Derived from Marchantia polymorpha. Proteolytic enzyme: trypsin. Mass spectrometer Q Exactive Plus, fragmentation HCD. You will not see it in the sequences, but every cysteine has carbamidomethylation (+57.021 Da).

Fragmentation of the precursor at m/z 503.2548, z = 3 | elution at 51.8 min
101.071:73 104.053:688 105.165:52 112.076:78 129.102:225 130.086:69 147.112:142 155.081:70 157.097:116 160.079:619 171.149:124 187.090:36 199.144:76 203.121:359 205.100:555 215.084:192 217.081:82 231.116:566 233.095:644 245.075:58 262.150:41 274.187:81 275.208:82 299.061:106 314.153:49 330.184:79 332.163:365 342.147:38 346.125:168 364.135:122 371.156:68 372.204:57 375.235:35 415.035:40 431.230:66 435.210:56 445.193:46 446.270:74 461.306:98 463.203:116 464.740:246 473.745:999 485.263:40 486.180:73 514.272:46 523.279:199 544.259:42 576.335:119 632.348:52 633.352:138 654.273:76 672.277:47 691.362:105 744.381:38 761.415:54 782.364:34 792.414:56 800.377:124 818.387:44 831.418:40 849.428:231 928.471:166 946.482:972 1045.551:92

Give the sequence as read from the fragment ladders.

A precursor at m/z 503.2548 with charge 3+ means a neutral mass of 1506.743 Da.

From the C-terminus, the y series, with water plus one proton (19.018) as its origin:
y1 147.112: +128.094 = K
y2 275.208: +128.096 = K
y? 461.306: +186.098 = possibly W, or S + V (order not shown)
y? 576.335: +115.029 = D
y? 691.362: +115.027 = D
y? 792.414: +101.052 = T
y? 849.428: +57.014 = G
y? 946.482: +97.054 = P
y? 1045.551: +99.069 = V
Difference between MH+ and the last y ion: 462.20 = a stretch of undetermined residues

The b ions, taken from the N-terminus, build up from a proton (1.007):
b2 233.095: +232.088 = possibly M + T (order not shown)
b3 364.135: +131.040 = M
b4 463.203: +99.068 = V

What the steps support is (232.088 Da)MVVPGTDD(186.098 Da)KK; they leave the rest open.

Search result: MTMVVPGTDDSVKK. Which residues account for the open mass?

232.088 Da is MT, whose residues add up to 232.088.
186.098 Da is SV, whose residues add up to 186.100.
Total: 1506.742 Da calculated, 1506.743 Da from the precursor.

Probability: 99%
Explained peaks:
104.053	M immonium
129.102	y1-H2O
130.086	y1-NH3
147.112	y1
155.081	PG internal
171.149	VV-CO internal
199.144	VV internal
203.121	MV-CO internal
205.100	a2
215.084	b2-H2O
217.081	TD internal
231.116	MV internal
233.095	b2
275.208	y2
314.153	TMV-H2O internal
330.184	MVV internal
332.163	TMV internal
346.125	b3-H2O
364.135	b3
371.156	PGTD internal
431.230	TMVV internal
435.210	a4
445.193	b4-H2O
461.306	y4
463.203	b4
464.740	y9-H2O++
473.745	y9++
486.180	PGTDD internal
514.272	y10-H2O++
523.279	y10++
544.259	b5-H2O
576.335	y5
691.362	y6
792.414	y7
831.418	y8-H2O
849.428	y8
928.471	y9-H2O
946.482	y9
1045.551	y10